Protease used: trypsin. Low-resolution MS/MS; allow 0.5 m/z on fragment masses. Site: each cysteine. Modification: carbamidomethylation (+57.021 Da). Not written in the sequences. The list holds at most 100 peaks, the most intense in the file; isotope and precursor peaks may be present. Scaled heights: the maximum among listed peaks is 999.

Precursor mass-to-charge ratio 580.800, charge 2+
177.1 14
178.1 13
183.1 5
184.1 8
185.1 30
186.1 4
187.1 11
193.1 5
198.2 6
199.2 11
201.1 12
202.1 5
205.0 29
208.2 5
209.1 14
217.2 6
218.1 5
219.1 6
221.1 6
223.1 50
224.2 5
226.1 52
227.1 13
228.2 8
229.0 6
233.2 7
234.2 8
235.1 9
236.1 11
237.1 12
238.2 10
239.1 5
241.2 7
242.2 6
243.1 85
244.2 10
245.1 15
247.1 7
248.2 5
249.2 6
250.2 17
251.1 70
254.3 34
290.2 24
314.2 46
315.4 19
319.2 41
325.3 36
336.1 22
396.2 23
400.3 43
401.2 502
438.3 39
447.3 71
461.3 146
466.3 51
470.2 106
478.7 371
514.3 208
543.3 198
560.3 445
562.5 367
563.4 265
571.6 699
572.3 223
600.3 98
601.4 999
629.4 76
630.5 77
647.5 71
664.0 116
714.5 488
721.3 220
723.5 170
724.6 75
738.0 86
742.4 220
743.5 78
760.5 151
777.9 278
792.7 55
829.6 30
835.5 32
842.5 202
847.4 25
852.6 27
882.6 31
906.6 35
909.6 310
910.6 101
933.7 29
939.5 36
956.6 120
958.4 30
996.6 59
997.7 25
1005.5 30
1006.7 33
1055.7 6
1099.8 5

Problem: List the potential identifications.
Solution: GFNQLSISER(+10.01)
Confidence in the match: confident

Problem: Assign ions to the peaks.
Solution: y1 = 185.1, b2 = 205.0, y2 = 314.2, b3 = 319.2, y3 = 401.2, b4 = 447.3, y8++ = 478.7, y4 = 514.3, b5-NH3 = 543.3, b5 = 560.3, precursor-H2O++ = 571.6, y5 = 601.4, b6-H2O = 629.4, b6-NH3 = 630.5, b6 = 647.5, y6 = 714.5, b7-H2O = 742.4, b7 = 760.5, b8-H2O = 829.6, y7 = 842.5, b8 = 847.4, y8-NH3 = 939.5, y8 = 956.6, b9-H2O = 958.4

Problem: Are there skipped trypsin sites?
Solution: The peptide contains none.